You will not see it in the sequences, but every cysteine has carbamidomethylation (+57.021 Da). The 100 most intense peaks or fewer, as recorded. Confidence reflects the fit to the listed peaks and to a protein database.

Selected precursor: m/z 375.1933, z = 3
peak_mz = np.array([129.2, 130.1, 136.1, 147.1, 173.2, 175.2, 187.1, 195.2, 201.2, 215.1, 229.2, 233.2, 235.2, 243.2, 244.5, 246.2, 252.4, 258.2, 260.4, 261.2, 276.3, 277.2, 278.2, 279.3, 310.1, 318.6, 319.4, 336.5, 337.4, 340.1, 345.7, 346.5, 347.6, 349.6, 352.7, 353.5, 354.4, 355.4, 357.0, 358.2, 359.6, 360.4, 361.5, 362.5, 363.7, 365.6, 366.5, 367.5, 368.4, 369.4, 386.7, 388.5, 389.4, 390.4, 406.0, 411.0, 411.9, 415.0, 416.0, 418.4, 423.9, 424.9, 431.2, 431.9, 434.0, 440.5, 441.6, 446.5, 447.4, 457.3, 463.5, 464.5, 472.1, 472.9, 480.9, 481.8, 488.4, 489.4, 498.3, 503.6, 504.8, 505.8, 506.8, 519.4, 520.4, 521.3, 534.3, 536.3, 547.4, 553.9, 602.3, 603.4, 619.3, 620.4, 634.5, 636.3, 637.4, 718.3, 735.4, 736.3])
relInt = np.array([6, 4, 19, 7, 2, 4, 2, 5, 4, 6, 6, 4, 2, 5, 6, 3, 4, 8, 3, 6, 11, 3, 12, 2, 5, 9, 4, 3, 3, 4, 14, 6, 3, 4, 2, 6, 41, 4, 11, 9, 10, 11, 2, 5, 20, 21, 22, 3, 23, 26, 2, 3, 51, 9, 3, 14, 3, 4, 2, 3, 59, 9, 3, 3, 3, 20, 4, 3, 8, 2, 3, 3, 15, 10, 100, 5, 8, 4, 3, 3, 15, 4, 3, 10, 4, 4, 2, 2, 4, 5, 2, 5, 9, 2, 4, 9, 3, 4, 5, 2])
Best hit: YNDKDVLEK
Confidence: 99%
PTMs: none
Formula: C49H78N12O18
Monoisotopic mass: 1122.5557 Da
Mass error: +2.1 ppm
Cleavages seen: 8 of 8
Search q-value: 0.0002
Measured neutral mass: 1122.558 Da
Residues the ladder does not order: none
Explained peaks: 136.1 [imm Y]; 147.1 [y1]; 276.3 [y2]; 278.2 [b2]; 318.6 [b5(2+)]; 366.5 [y6(2+)]; 368.4 [b6(2+)]; 369.4 [precursor-H2O(3+)]; 389.4 [y3]; 390.4 [y3 13C]; 423.9 [y7(2+)]; 480.9 [y8(2+)]; 488.4 [y4]; 521.3 [b4]; 603.4 [y5]; 636.3 [b5]; 637.4 [b5 13C]; 735.4 [b6]; 736.3 [b6 13C]

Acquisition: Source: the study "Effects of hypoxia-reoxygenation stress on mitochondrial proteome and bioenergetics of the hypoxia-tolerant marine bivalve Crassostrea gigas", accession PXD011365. The sample under study is from Magallana gigas. The sample: material: gill mitochondria; extract: phosphoprotein-enriched mitochondrial proteins. The digestion used trypsin. MS2 resolution: low (0.5 m/z tolerance).